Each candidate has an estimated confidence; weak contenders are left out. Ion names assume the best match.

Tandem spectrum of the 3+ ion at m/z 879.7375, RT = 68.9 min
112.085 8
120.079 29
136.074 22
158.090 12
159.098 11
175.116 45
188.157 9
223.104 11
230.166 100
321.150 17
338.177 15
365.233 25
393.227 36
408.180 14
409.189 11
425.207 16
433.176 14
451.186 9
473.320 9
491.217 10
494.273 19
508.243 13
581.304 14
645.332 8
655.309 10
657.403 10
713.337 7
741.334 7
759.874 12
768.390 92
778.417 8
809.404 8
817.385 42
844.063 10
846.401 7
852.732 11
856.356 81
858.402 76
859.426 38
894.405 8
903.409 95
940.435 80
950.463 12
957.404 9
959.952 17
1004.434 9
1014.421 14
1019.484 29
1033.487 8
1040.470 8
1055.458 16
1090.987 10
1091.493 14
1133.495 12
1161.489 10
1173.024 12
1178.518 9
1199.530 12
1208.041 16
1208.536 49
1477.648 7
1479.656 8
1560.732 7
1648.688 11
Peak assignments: 175.116 y1 +R | 338.177 y2 +Y | 425.207 y3 +S | 1004.434 y8 | 393.227 b1 +(tmt)-Y | 494.273 b2 +T | 581.304 b3 +S | 741.334 b4 +C(cam) | 856.356 b5 +D | 957.404 b6 +T | 1014.421 b7 +G | 1161.489 b8 +F | 759.874 b9²⁺ +K(tmt) | 817.385 b10²⁺ +D | 903.409 b12²⁺ +GD | 959.952 b13²⁺ +L | 1033.487 b14²⁺ +F | 158.090 y1-NH3 | 321.150 y2-NH3 | 408.180 y3-NH3 | 508.243 y4-CH4SO | 655.309 y5-CH4SO | 768.390 y6-CH4SO | 940.435 y8-CH4SO | 1055.458 y9-CH4SO | 894.405 b12-H2O²⁺ | 365.233 a1 | 713.337 a4 | 1133.495 a8 | 858.402 precursor-CH4SO³⁺ | 645.332 internal K(tmt)DGD | 112.085 immonium R-NH3 | 120.079 immonium F | 136.074 immonium Y | 230.166 intact tag
Call: (tmt)-YTSC(cam)DTGFK(tmt)DGDLFM(ox)SYR [0.99]
Modifications: a TMT 6/10/11-plex tag on the N-terminus, carbamidomethylation on C4, a TMT 6/10/11-plex tag on K9 and oxidation on M15
Formula: C110[13C]8H175N25[15N]2O37S2
Bonds covered: 16 of 17
Protein match: Cytosolic purine 5'-nucleotidase (Nt5c2, Q3V1L4)
Species: Mus musculus
Neutral mass: 2636.191 Da

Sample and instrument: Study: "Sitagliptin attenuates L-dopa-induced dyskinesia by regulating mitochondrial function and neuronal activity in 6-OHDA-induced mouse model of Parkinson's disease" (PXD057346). Sample organism: Mus musculus. Experimental condition: run type: fraction series; material: striatum; mixed conditions: vehicle + L-dopa and sitagliptin + L-dopa; fraction: fraction 03. Digest: trypsin. Instrument and fragmentation method: Orbitrap Exploris 240, HCD.